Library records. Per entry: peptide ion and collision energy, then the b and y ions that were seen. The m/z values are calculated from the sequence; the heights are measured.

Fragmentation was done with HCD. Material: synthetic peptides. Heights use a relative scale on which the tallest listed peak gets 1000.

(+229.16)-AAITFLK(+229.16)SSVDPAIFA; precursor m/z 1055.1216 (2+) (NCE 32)
796.477   1000 [b11++]
880.522   270 [b13++]
937.064   230 [b14++]
738.963   80 [b10++]
372.244   70 [b2]
689.429   70 [b9++]
1010.598   70 [b15++]
485.328   60 [b3]
301.207   40 [b1]
518.297   40 [y5]
845.003   40 [b12++]
586.376   30 [b4]
645.913   30 [b8++]
733.445   30 [b5]
237.123   20 [y2]
846.529   20 [b6]
1203.786   20 [b7]
1591.946   20 [b11]
1263.715   10 [y10]

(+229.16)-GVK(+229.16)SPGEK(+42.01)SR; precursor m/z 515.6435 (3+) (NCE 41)
175.119   1000 [y1]
557.337   620 [b7++]
715.373   370 [y6]
415.779   340 [b4++]
432.257   330 [y3]
685.906   320 [b9++]
642.390   300 [b8++]
386.260   250 [b2]
492.816   250 [b6++]
618.321   220 [y5]
287.192   200 [b1]
580.335   200 [y8++]
802.405   200 [y7]
372.263   170 [b3++]
262.151   90 [y2]
629.869   80 [y9++]

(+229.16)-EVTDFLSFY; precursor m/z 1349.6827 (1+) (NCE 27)
674.356   1000 [b4]
934.508   743 [b6]
821.424   628 [b5]
1021.540   414 [b7]
458.281   271 [b2]
359.213   186 [b1]
559.329   186 [b3]
1168.609   129 [b8]

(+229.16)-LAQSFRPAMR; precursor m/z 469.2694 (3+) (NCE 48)
175.119   1000 [y1]
343.254   850 [b1]
474.249   830 [y4]
414.291   790 [b2]
542.350   400 [b3]
377.197   220 [y3]
629.382   150 [b4]
306.159   120 [y2]
466.779   60 [b6++]
237.628   50 [y4++]
532.277   40 [y9++]
776.450   40 [b5]
189.102   20 [y3++]
432.729   20 [y7++]
315.679   10 [y5++]
616.345   10 [b9++]

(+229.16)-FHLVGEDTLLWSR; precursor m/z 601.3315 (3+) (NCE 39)
514.298   1000 [b2]
377.239   300 [b1]
1076.537   240 [y9]
257.652   220 [b2++]
627.382   190 [b3]
775.446   170 [y6]
561.314   150 [y4]
448.230   120 [y3]
314.194   100 [b3++]
175.119   90 [y1]
674.398   90 [y5]
890.473   90 [y7]
1175.605   60 [y10]
262.151   50 [y2]
726.450   40 [b4]
392.239   30 [b5++]
1019.516   30 [y8]
363.729   20 [b4++]
456.761   20 [b6++]
783.471   20 [b5]
1027.541   20 [b7]